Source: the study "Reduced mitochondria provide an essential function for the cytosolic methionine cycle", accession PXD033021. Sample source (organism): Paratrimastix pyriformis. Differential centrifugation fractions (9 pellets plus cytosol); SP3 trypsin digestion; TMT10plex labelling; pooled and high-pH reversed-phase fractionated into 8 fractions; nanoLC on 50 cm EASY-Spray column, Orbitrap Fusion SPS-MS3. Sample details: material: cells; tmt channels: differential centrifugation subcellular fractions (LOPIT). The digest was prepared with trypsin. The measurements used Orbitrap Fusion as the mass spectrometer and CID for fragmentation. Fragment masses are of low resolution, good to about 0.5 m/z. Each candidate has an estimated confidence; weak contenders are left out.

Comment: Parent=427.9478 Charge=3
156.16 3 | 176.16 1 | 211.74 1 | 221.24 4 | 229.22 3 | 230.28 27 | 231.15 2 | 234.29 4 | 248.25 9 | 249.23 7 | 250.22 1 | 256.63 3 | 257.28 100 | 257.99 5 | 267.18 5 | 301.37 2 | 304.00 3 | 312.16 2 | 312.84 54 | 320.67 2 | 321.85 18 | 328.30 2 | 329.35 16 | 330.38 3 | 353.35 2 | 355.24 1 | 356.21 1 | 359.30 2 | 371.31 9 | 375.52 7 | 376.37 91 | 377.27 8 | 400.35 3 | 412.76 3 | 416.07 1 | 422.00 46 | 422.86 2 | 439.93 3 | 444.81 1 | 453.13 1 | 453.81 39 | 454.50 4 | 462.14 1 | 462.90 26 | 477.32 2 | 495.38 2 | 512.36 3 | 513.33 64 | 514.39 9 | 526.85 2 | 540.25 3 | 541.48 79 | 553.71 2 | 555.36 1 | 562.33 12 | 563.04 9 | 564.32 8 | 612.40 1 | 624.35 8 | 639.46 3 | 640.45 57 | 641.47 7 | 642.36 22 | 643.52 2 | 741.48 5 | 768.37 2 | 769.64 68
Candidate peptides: {"[TMT6plex]-VVLVEHK[TMT6plex]": "99%"}
Chemical formula: C54[13C]8H106N12[15N]2O14
Matched intensity: 73%
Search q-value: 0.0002
Neutral mass: 1280.822 Da
Assigned peaks:
mz,ion
257.28,y2^2
376.37,y1
541.48,b3
769.64,b5
513.33,y2
640.45,b4
422.00,precursor-18^3
453.81,b6^2
642.36,y3
321.85,y3^2
329.35,b1
371.31,y4^2
514.39,y2+i
624.35,y3-18
377.27,y1+i
641.47,b4+i
741.48,y4
400.35,a2
301.37,a1
643.52,y3+i
495.38,y2-18
359.30,y1-17